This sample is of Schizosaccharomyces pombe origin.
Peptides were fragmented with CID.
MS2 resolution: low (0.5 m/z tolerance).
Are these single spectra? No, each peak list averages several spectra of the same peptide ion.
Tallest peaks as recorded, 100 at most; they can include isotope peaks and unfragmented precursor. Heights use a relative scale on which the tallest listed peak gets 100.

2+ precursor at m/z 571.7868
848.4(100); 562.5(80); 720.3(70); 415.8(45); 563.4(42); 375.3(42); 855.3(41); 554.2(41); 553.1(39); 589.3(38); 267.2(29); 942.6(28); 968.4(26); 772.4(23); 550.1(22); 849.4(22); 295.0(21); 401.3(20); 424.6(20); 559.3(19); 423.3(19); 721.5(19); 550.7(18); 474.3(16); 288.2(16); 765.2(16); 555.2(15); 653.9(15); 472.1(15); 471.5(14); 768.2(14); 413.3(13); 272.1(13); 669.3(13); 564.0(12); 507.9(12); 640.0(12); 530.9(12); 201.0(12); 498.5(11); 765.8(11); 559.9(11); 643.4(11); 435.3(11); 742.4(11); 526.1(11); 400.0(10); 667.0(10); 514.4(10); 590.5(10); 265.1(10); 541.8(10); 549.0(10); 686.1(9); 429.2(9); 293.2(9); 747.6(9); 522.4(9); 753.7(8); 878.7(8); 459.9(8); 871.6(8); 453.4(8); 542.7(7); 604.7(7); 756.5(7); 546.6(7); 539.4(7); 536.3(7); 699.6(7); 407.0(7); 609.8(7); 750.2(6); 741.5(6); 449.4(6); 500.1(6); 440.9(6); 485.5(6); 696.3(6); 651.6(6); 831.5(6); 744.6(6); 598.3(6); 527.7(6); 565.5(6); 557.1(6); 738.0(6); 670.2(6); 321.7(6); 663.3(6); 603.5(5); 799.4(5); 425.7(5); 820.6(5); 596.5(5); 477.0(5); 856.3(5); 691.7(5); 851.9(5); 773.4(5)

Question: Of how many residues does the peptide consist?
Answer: It has 9 residues.

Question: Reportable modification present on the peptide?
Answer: Modifications to report: none.

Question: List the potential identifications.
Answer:
1. FFQMDVSLR 99%

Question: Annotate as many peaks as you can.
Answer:
y7	848.4
precursor-18(2+)	562.5
y6	720.3
y3	375.3
b7	855.3
b4	554.2
y5	589.3
a2	267.2
b8	968.4
y7 iso1	849.4
b2 or y5(2+)	295.0
b3	423.3
y4	474.3
y2	288.2
b4 iso1	555.2
b5	669.3
b4-18	536.3
b5 iso1	670.2
b7 iso1	856.3

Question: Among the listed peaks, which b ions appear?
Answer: b3, b4, b5, b7 and b8.

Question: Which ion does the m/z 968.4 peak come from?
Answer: The ion b8 accounts for m/z 968.4: the first 8 residues (FFQMDVSL), charge 1+.

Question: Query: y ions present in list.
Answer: y2, y3, y4, y5, y6 and y7.

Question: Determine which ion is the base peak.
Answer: The signal at m/z 848.4 corresponds to y7, namely the last 7 residues (QMDVSLR), charge 1+.